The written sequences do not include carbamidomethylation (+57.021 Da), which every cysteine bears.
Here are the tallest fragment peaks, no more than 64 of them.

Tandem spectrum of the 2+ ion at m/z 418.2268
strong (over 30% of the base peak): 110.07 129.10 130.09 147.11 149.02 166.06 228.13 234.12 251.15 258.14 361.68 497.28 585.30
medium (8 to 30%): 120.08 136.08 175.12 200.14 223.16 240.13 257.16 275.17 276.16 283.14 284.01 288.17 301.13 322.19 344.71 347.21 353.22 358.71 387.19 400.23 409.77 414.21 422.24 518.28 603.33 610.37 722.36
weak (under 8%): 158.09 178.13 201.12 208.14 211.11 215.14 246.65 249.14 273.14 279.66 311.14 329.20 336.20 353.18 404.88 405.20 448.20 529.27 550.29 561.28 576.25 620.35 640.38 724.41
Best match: LHYFQK
How sure: 99%
Alternatives: none close
Formula: C41H58N10O9
Precursor mass error: +0.3 ppm
Intensity explained: 51%
Backbone bonds with an ion: 5 of 5
Species: Homo sapiens
Observed mass: 834.439 Da
Assignments: 110.07 -> Imm-H; 120.08 -> Imm-F; 129.10 -> y(1)-18; 130.09 -> y(1)-17; 136.08 -> Imm-Y; 147.11 -> y(1); 223.16 -> a(2); 251.15 -> b(2); 257.16 -> y(2)-18; 258.14 -> y(2)-17; 273.14 -> internal-HY-28; 275.17 -> y(2); 283.14 -> internal-YF-28; 301.13 -> internal-HY; 311.14 -> internal-YF; 361.68 -> y(5)^2+; 414.21 -> b(3); 422.24 -> y(3); 448.20 -> internal-HYF; 561.28 -> b(4); 576.25 -> internal-HYFQ; 585.30 -> y(4); 722.36 -> y(5)

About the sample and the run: Sample organism: Homo sapiens. Proteolysis: trypsin. Fragmented using HCD.